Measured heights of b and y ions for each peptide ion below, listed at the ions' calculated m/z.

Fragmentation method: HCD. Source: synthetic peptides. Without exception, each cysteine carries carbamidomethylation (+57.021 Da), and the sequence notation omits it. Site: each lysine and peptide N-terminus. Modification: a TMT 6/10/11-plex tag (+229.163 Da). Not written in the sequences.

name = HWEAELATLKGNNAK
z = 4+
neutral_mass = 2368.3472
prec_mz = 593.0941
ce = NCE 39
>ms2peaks
[184.118] 20 = b1²⁺
[277.158] 270 = b2²⁺
[341.679] 869 = b3²⁺
[367.229] 999 = b1
[376.276] 490 = y1
[377.198] 909 = b4²⁺
[441.719] 909 = b5²⁺
[447.313] 250 = y2
[498.261] 180 = b6²⁺
[533.780] 30 = b7²⁺
[545.343] 490 = y6²⁺
[553.308] 270 = b2
[561.356] 160 = y3
[601.885] 350 = y7²⁺
[652.409] 649 = y8²⁺
[675.399] 50 = y4
[682.351] 340 = b3
[687.927] 629 = y9²⁺
[732.420] 250 = y5
[744.469] 210 = y10²⁺
[753.388] 240 = b4
[808.990] 80 = y11²⁺
[819.474] 20 = b10²⁺
[844.509] 60 = y12²⁺
[882.431] 420 = b5
[995.515] 50 = b6
[1066.552] 20 = b7
[1089.678] 10 = y6

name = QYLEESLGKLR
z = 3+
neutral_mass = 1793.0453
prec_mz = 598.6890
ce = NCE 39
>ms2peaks
[175.119] 819 = y1
[288.203] 90 = y2
[351.745] 50 = y4²⁺
[358.229] 939 = b1
[408.287] 80 = y5²⁺
[451.803] 370 = y6²⁺
[516.324] 280 = y7²⁺
[521.292] 999 = b2
[580.845] 90 = y8²⁺
[634.376] 639 = b3
[637.388] 130 = y9²⁺
[645.461] 40 = y3
[702.482] 250 = y4
[718.919] 360 = y10²⁺
[753.932] 170 = b9²⁺
[763.419] 699 = b4
[810.474] 180 = b10²⁺
[815.566] 120 = y5
[892.461] 400 = b5
[902.598] 270 = y6
[979.493] 240 = b6
[1031.641] 220 = y7
[1092.578] 60 = b7
[1149.599] 100 = b8
[1160.684] 320 = y8
[1273.768] 250 = y9
[1436.831] 230 = y10

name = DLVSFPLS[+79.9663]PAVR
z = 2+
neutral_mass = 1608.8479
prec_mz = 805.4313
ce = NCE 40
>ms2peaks
[175.119] 639 = y1
[274.187] 70 = y2
[345.197] 999 = b1
[442.277] 679 = y4
[458.281] 649 = b2
[557.350] 500 = b3
[644.382] 619 = b4
[791.450] 410 = b5
[888.503] 80 = b6

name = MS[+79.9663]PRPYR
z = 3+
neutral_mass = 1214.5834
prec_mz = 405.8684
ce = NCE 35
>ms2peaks
[175.119] 170 = y1
[218.121] 30 = y3²⁺
[296.172] 30 = y4²⁺
[338.182] 30 = y2
[344.698] 999 = y5²⁺
[361.211] 90 = b1
[391.185] 10 = b4²⁺
[435.235] 360 = y3

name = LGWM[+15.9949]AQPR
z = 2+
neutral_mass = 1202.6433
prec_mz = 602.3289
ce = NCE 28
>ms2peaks
[175.119] 174 = y1
[272.172] 449 = y2
[343.254] 999 = b1
[400.230] 72 = y3
[400.276] 304 = b2
[471.267] 188 = y4
[586.355] 405 = b3
[618.303] 58 = y5
[733.390] 188 = b4
[804.428] 246 = b5
[861.404] 478 = y7
[932.486] 507 = b6

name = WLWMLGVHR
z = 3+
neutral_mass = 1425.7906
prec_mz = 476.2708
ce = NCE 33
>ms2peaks
[156.593] 30 = y2²⁺
[175.119] 210 = y1
[206.127] 40 = y3²⁺
[234.638] 80 = y4²⁺
[291.180] 130 = y5²⁺
[312.178] 130 = y2
[356.700] 20 = y6²⁺
[411.246] 110 = y3
[416.250] 210 = b1
[468.268] 999 = y4
[529.334] 789 = b2
[581.352] 749 = y5
[712.392] 300 = y6
[715.413] 679 = b3
[846.453] 330 = b4
[898.472] 20 = y7
[1016.559] 20 = b6

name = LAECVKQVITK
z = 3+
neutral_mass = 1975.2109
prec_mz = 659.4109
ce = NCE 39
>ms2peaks
[343.254] 689 = b1
[376.276] 589 = y1
[414.291] 320 = b2
[477.323] 869 = y2
[543.334] 350 = b3
[580.349] 609 = b6²⁺
[587.900] 260 = y6²⁺
[590.407] 729 = y3
[637.434] 140 = y7²⁺
[644.378] 999 = b7²⁺
[689.476] 400 = y4
[693.913] 679 = b8²⁺
[703.365] 280 = b4
[717.449] 320 = y8²⁺
[750.455] 360 = b9²⁺
[781.971] 190 = y9²⁺
[800.978] 120 = b10²⁺
[802.433] 180 = b5
[817.489] 709 = y10²⁺
[1159.691] 30 = b6
[1174.792] 50 = y6
[1287.750] 20 = b7

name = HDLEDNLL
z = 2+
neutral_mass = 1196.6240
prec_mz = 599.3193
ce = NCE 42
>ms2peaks
[132.102] 40 = y1
[245.186] 40 = y2
[362.695] 190 = b4²⁺
[367.229] 250 = b1
[420.208] 300 = b5²⁺
[477.230] 30 = b6²⁺
[482.256] 999 = b2
[595.340] 260 = b3
[724.383] 140 = b4
[839.410] 300 = b5
[953.453] 170 = b6

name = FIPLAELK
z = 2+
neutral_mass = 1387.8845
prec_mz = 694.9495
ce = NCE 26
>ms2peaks
[376.276] 90 = y1
[377.239] 260 = b1
[450.292] 30 = y6²⁺
[489.360] 100 = y2
[490.323] 899 = b2
[506.834] 50 = y7²⁺
[618.402] 60 = y3
[689.440] 60 = y4
[700.460] 50 = b4
[771.497] 40 = b5
[802.524] 20 = y5
[899.576] 999 = y6
[1012.660] 140 = y7
[1013.623] 90 = b7

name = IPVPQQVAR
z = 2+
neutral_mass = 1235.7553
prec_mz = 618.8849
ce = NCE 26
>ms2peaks
[175.119] 40 = y1
[343.254] 689 = b1
[349.701] 10 = y6²⁺
[447.761] 10 = y8²⁺
[539.375] 80 = b3
[698.394] 60 = y6
[764.487] 10 = b5
[797.463] 10 = y7
[892.545] 10 = b6
[894.516] 999 = y8
[991.614] 20 = b7
[1062.651] 30 = b8

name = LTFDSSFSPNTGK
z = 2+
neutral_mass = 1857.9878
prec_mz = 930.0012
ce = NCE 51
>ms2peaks
[343.254] 999 = b1
[376.276] 190 = y1
[433.297] 250 = y2
[444.302] 460 = b2
[534.345] 130 = y3
[591.370] 120 = b3
[648.388] 60 = y4
[706.397] 699 = b4
[745.441] 90 = y5
[793.429] 150 = b5
[832.473] 10 = y6
[880.461] 70 = b6
[1027.530] 10 = b7